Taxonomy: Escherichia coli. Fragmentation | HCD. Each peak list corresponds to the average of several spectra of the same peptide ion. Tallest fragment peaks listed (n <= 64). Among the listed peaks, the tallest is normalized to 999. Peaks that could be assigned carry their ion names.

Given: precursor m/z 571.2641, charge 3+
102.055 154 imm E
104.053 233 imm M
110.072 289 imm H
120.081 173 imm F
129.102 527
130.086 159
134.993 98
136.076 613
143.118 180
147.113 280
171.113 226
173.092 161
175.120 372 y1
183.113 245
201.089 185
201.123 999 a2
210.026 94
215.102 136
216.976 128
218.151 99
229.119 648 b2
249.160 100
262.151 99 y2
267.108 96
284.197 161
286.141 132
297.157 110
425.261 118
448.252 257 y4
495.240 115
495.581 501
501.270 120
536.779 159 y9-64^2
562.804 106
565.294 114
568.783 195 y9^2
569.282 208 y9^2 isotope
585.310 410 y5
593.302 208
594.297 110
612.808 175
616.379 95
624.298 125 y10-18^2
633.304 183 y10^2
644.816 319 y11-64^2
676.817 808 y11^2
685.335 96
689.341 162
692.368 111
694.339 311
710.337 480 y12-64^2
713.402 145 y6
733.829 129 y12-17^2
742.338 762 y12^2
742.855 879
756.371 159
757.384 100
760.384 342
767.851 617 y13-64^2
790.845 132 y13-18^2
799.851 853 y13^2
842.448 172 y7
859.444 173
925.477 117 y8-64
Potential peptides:
1) IDMSEFM(ox)EKHSVSR (confident, 99%)
Elemental formula: C71H114N20O25S2
Share of listed intensity explained: 54%
From protein: Chaperone protein ClpB (clpB, P63284)
Organism: Escherichia coli
Order taken from the database: F6-M7, S11-V12